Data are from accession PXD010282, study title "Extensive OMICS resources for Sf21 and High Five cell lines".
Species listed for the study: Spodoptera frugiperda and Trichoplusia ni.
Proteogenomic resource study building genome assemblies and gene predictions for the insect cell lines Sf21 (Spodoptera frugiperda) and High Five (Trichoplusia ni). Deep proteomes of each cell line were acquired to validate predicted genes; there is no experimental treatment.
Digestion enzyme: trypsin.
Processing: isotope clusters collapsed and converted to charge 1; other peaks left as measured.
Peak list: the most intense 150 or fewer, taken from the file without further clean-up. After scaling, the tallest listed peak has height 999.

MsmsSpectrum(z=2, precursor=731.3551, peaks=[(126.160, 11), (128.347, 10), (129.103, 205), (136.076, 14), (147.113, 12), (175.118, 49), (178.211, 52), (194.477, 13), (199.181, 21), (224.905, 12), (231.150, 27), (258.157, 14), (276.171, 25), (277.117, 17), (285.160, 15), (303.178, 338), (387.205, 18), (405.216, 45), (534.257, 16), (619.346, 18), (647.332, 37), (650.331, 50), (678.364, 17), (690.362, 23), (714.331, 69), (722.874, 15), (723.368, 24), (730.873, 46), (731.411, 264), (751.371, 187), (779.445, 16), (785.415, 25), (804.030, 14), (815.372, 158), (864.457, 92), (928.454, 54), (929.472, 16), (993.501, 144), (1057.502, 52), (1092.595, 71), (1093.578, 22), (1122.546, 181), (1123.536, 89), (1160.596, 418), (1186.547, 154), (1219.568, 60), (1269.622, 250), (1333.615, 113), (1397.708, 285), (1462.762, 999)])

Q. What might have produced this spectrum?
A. KFEEITGTFSM[+15.9949]R [99%]

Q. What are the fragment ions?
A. y1+ at 175.118 | y6+ at 714.331 | y7+ at 815.372 | y8+ at 928.454 | y9+ at 1057.502 | y10+ at 1186.547 | y11+ at 1333.615 | b2+ at 276.171 | b3+ at 405.216 | b4+ at 534.257 | b5+ at 647.332 | y6-CH4SO+ at 650.331 | y7-CH4SO+ at 751.371 | y8-CH4SO+ at 864.457 | y9-CH4SO+ at 993.501 | y11-CH4SO+ at 1269.622 | b2-H2O+ at 258.157 | b3-H2O+ at 387.205 | b10-H2O+ at 1122.546 | b10-NH3+ at 1123.536 | a5+ at 619.346

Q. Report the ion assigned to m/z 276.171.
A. It is b2+ at m/z 276.171: the first 2 residues (KF), charge 1+.

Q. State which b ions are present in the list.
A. b2, b3, b4 and b5.